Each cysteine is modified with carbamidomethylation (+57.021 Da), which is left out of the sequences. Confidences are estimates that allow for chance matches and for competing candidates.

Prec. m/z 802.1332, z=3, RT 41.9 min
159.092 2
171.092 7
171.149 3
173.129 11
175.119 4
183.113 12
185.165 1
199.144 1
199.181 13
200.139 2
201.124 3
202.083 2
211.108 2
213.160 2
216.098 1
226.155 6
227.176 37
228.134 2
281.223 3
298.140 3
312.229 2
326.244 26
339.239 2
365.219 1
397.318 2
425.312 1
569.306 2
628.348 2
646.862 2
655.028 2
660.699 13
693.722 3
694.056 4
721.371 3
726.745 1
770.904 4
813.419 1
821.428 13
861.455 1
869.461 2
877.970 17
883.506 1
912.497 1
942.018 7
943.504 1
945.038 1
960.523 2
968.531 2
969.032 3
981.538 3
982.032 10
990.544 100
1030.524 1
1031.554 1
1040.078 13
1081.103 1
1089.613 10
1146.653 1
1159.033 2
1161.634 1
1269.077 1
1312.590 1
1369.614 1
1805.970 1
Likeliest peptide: LLVVPKLTVCALHVTQTARER
Probability correct: 0.99
Mods: only the fixed ones | Explained intensity: 83% | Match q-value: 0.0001 | Source protein: Large ribosomal subunit protein eL18 (RpL18, Q9VS34) | Location: 92-112 | Measured neutral mass: 2403.378 Da | Residues whose order the peaks leave open: C10-H13, T15-E20
Annotation: y1 +R at 175.119, y7 at 861.455, y8 +V at 960.523, y12 2+ at 721.371, y13 2+ +V at 770.904, y14 2+ +T at 821.428, y15 2+ +L at 877.970, y16 2+ +K at 942.018, y17 2+ +P at 990.544, y18 2+ +V at 1040.078, y18 3+ at 693.722, y19 2+ +V at 1089.613, y19 3+ at 726.745, b2 +LL at 227.176, b3 +V at 326.244, b4 +V at 425.312, y8-NH3 at 943.504, y15-NH3 2+ at 869.461, y17-H2O 2+ at 981.538, y17-NH3 2+ at 982.032, y19-NH3 2+ at 1081.103, a2 at 199.181, a4 at 397.318, int. VV-CO at 171.149, int. TV-CO at 173.129, int. TV-H2O at 183.113, int. LV-CO at 185.165, int. VV at 199.144, int. TV at 201.124, int. LV at 213.160, int. PK at 226.155, int. LVV at 312.229, int. PKL at 339.239, y18 3+ isotope at 694.056

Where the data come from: Derived from Drosophila melanogaster. The sample: material: ovary; genotype: transgenic Zucchini-TurboID; treatment: bait: Zucchini-TurboID; extract: streptavidin-enriched biotinylated peptides. Proteins were subjected to digestion with trypsin. Setup: Orbitrap Eclipse, HCD.